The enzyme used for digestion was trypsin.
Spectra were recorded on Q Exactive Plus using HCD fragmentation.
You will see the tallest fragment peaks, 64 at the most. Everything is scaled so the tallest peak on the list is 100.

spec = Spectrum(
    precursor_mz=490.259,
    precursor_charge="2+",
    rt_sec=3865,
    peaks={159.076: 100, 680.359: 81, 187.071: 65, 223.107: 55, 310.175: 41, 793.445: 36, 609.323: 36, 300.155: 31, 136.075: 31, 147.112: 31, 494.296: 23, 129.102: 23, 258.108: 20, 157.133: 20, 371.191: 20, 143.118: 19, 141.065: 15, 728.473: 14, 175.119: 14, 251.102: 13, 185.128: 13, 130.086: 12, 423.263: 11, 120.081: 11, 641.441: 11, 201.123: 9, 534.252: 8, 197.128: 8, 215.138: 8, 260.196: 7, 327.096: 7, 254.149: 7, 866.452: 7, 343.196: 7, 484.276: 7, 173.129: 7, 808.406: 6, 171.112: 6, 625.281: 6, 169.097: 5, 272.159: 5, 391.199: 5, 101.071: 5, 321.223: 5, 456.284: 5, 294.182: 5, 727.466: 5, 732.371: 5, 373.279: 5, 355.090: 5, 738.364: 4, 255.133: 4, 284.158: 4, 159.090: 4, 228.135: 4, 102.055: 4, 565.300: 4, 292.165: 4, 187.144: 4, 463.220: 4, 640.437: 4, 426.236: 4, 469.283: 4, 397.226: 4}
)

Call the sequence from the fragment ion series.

The 2+ precursor ion, m/z 490.259, has neutral mass 978.503 Da.

The y series is read from the C-terminus and starts from water plus a proton (19.018):
y1 147.112: +128.094 = K
y2 310.175: +163.063 = Y
y3 423.263: +113.088 = L/I
y4 494.296: +71.033 = A
y5 609.323: +115.027 = D
y6 680.359: +71.036 = A
y7 793.445: +113.086 = L/I
Gap from the last y ion to MH+: 186.07 = a gap (could be W, or A + D, or E + G, in either order)

b ladder, starting at 1.007 for a proton, read from the N-terminus:
b? 187.071: +186.064 = a gap (could be W, or A + D, or E + G, in either order)
b? 300.155: +113.084 = L/I
b? 371.191: +71.036 = A

Result: <186.064>LADALYK, incomplete where a mass is shown. I and L are not distinguished.

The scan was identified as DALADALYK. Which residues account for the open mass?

DA accounts for the 186.064 gap (calc. 186.064).
Whole peptide: calculated 978.502 Da, measured 978.503.

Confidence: almost certain, 99%
Peak labels: 147.112 is y1, 310.175 is y2, 423.263 is y3, 494.296 is y4, 609.323 is y5, 680.359 is y6, 793.445 is y7, 397.226 is y7++, 187.071 is b2, 300.155 is b3, 371.191 is b4, 129.102 is y1-H2O, 130.086 is y1-NH3, 292.165 is y2-H2O, 159.076 is a2, 272.159 is a3, 343.196 is a4, 157.133 is int AL-CO, 185.128 is int AL, 258.108 is int ADA, 463.220 is int DALY, 136.075 is immonium Y